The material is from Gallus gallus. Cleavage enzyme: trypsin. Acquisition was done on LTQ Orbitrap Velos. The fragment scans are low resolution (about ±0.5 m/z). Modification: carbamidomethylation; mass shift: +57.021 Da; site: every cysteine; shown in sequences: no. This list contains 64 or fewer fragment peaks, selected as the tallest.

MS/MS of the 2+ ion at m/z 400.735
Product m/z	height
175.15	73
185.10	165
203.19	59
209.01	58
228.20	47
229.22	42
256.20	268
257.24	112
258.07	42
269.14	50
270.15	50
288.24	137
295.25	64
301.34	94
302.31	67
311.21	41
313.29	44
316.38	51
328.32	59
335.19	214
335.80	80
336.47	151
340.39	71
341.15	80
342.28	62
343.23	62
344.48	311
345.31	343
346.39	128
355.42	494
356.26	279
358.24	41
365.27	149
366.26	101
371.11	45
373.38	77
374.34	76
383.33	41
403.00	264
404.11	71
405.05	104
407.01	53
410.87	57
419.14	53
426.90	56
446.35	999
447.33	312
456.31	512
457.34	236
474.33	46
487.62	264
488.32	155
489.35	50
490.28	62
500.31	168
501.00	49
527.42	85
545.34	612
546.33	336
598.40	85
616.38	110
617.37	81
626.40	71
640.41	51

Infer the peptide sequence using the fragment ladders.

Taking the precursor at m/z 400.735 with its charge of 2+, we get a neutral mass of 799.455 Da.

y ions, from the C-terminus, starting at water plus a proton (19.018):
y1 175.15: +156.13 = R
y2 288.24: +113.09 = L/I
y3 345.31: +57.07 = G
y4 446.35: +101.04 = T
y5 545.34: +98.99 = V
y6 616.38: +71.04 = A
The last y ion falls 184.08 short of MH+, which corresponds to possibly A + L/I, or P + S (order not shown)

The b series is read from the N-terminus and starts from a proton (1.007):
b2 185.10: +184.09 = possibly A + L/I, or P + S (order not shown)
b3 256.20: +71.10 = A
b5 456.31: +200.11 = possibly A + E, or L/I + S, or T + V (order not shown)
b7 626.40: +170.09 = possibly A + V, or G + L/I (order not shown)
Gap between the last b ion and the whole peptide (MH+, less water): 156.05 = R

Combined: <184.09>AVTGLR. These steps give only the mass of each gap. Read L as L or I.

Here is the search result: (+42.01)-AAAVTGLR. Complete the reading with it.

(+42.01)-AA weighs 184.085, for the gap of 184.09.
Whole peptide: calculated 799.455 Da, measured 799.455.

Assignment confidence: confident, 99%
Fragment matches:
175.15 y1
288.24 y2
345.31 y3
446.35 y4
545.34 y5
616.38 y6
344.48 y7++
185.10 b2
256.20 b3
456.31 b5
626.40 b7
527.42 y5-H2O
228.20 a3
598.40 y6-H2O or a7
447.33 y4 13C